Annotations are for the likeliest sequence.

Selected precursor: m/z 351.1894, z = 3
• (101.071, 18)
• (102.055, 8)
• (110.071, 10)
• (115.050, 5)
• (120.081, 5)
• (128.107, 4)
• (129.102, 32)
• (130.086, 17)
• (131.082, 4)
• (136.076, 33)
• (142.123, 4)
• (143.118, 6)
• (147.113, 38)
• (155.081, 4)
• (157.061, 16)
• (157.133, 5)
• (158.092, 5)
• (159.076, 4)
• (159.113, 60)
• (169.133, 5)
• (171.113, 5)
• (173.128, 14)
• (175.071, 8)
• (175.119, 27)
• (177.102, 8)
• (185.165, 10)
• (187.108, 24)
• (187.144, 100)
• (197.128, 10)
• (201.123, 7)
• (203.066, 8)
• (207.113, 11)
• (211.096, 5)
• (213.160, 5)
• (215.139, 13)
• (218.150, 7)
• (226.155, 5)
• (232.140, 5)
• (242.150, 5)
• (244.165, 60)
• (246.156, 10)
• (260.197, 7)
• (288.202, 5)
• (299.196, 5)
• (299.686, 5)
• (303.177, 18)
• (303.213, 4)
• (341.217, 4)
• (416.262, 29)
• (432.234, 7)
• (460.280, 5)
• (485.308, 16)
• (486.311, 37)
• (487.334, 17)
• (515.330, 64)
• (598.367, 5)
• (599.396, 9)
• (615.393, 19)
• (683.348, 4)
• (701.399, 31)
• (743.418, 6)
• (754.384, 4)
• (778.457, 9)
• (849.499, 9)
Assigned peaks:
mz,ion
175.119,y1 +R
303.213,y2 +K
487.334,y4 +AL
615.393,y5 +Q
778.457,y6 +Y
849.499,y7 +A
203.066,b2 +SD
158.092,y1-NH3
598.367,y5-NH3
299.686,y5-NH3^2+
175.071,a2
101.071,imm. Q
136.076,imm. Y
Likeliest peptide: SDAYQALKR [0.99]
Elemental formula: C45H74N14O15
Backbone bonds with an ion: 6 of 8

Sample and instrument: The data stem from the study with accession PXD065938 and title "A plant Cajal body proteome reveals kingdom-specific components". The sample material stems from Nicotiana benthamiana. Recorded for this sample: material: leaf nuclear fractions and isolated Cajal bodies; extract: fluorescence-activated sorted nuclei and particles, crosslink reversed; method: label-free, Orbitrap Exploris 480, top20 HCD; pooled peak list. Protease: trypsin. Fragments with a clear isotope pattern were recalculated as singly charged ions.